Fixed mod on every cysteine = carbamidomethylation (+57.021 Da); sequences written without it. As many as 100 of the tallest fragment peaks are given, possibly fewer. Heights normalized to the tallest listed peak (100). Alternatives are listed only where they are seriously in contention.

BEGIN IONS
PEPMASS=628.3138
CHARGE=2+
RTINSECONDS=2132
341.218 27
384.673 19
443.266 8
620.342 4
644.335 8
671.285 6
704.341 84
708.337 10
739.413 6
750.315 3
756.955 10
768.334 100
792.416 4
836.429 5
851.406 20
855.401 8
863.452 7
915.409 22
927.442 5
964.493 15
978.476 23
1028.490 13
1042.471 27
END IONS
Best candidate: LNLFPGYM[+15.9949]ER
Probability correct: 0.90
Chemical formula: C57H86N14O16S
Error: +5.1 ppm
Intensity explained: 71%
Bonds covered: 4 of 9
Ion assignments: 341.218 = b3, 384.673 = y6(2+), 671.285 = y5, 704.341 = y6-64, 750.315 = y6-18, 768.334 = y6, 851.406 = y7-64, 915.409 = y7, 964.493 = y8-64, 1028.490 = y8

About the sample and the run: This sample is of Arabidopsis thaliana origin. Recorded for this sample: strain: Col-0; time: 2.5 weeks growth; medium: soil, 16 hour photoperiod. The sample was digested using trypsin. MS instrument: Q Exactive.